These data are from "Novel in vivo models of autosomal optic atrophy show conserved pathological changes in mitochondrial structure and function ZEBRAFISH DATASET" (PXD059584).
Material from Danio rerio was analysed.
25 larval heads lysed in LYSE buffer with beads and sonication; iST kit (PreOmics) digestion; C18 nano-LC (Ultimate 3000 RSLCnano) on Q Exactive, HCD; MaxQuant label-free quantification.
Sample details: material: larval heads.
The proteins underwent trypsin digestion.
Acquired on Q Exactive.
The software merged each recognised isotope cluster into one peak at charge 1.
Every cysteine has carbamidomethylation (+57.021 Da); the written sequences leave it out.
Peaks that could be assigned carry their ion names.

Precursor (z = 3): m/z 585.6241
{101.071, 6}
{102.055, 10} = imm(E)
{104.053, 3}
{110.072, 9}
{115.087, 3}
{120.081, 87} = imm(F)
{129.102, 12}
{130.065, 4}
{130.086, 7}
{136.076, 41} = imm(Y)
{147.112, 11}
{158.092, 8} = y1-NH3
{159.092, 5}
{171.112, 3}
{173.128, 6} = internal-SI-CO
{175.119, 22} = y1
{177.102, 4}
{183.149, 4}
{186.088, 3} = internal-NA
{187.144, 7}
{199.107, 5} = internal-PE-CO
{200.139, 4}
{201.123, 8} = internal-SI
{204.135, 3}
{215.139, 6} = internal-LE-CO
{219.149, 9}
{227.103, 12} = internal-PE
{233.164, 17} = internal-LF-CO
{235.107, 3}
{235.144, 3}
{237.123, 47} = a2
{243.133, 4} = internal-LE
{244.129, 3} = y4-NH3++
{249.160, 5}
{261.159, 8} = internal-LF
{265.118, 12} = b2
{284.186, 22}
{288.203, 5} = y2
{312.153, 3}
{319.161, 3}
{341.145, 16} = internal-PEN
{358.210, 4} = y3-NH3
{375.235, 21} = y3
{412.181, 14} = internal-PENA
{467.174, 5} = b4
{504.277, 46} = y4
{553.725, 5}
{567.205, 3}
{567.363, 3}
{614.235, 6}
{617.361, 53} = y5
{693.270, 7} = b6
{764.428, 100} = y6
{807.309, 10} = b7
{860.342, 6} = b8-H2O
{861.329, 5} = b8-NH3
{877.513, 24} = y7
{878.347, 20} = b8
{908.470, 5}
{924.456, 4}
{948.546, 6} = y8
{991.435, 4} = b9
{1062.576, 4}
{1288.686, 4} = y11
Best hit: TYSDPENALFLESIR
Probability: 99%
Elemental formula: C78H119N19O27
Calculated monoisotopic mass: 1753.8523 Da
Mass error: -1.0 ppm
Matched intensity: 80%
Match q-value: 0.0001